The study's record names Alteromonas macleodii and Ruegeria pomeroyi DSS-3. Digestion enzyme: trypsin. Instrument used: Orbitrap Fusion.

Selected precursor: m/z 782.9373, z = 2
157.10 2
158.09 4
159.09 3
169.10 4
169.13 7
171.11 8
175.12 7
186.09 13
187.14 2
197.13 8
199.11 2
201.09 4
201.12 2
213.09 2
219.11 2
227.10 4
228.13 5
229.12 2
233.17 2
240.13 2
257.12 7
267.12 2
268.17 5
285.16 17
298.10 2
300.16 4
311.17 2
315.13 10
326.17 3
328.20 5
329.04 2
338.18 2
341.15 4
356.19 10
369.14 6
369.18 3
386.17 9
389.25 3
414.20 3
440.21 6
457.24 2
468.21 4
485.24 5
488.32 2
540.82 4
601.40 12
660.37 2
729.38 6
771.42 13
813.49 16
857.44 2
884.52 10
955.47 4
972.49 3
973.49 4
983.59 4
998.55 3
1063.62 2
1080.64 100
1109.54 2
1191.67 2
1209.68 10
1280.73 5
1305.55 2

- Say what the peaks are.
  * 175.12 = y1
* 389.25 = y3
* 488.32 = y4
* 601.40 = y5
* 813.49 = y7
* 884.52 = y8
* 983.59 = y9
* 1080.64 = y10
* 540.82 = y10^2
* 1209.68 = y11
* 1280.73 = y12
* 171.11 = b2
* 285.16 = b3
* 356.19 = b4
* 485.24 = b5
* 158.09 = y1-17
* 1063.62 = y10-17
* 1191.67 = y11-18
* 338.18 = b4-18
* 468.21 = b5-17
* 328.20 = a4
* 169.10 = int AP
* 169.13 = int PV-28
* 186.09 = int AN
* 197.13 = int PV
* 199.11 = int EP-28
* 201.09 = int AE
* 201.12 = int DL-28
* 213.09 = int PD
* 227.10 = int EP
* 229.12 = int DL
* 257.12 = int ANA
* 268.17 = int PVA
* 315.13 = int NAE
* 326.17 = int EPV
* 386.17 = int ANAE

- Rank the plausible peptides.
  VANAEPVAPDLVLTR
Confidence in the match: 99%
Competing matches: none

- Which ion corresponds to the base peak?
  It is y10 at m/z 1080.64: the last 10 residues (PVAPDLVLTR), charge 1+.

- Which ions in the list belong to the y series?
  y1, y3, y4, y5, y7, y8, y9, y10, y11 and y12.

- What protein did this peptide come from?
  TIGR02302 family protein (SPO0335, Q5LXB7, Ruegeria pomeroyi), residues 133 to 147.

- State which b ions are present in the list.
  b2, b3, b4 and b5.